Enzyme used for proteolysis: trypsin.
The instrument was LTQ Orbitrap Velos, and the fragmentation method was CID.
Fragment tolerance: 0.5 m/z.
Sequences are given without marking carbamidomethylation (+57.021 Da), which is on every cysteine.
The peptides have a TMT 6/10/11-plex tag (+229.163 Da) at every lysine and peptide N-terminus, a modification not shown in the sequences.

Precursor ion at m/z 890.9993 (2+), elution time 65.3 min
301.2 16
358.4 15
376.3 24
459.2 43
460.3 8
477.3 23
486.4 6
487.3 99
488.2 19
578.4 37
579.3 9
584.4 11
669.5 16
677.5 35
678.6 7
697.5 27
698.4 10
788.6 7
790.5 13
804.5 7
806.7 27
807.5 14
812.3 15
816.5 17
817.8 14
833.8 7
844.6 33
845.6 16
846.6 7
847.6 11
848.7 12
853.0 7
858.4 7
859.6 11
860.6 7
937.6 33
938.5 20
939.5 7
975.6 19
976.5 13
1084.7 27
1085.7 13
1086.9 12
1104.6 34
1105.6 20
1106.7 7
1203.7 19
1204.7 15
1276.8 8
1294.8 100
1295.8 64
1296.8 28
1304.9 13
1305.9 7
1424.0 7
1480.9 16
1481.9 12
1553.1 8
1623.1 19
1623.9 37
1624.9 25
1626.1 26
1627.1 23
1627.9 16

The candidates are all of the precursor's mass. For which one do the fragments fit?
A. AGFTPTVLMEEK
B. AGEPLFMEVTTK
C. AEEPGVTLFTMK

B fits best.

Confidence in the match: confident, 99%
Peaks accounted for: b1 301.2 | b2 or y1-H2O 358.4 | y1 376.3 | a3 459.2 | y2 477.3 | b3 487.3 | b3 13C 488.2 | y3 578.4 | y3 13C 579.3 | b4 584.4 | a5 669.5 | y4 677.5 | y4 13C 678.6 | b5 697.5 | b5 13C 698.4 | y5-H2O 788.6 | y5 806.7 | y5 13C 807.5 | a6 816.5 | b6 844.6 | b6 13C 845.6 | y6 937.6 | y6 13C 938.5 | b7 975.6 | b7 13C 976.5 | y7 1084.7 | y7 13C 1085.7 | b8 1104.6 | b8 13C 1105.6 | b9 1203.7 | b9 13C 1204.7 | y9-H2O or a10 1276.8 | y9 1294.8 | y9 13C 1295.8 | y10 1424.0 | y11 1480.9 | y11 13C 1481.9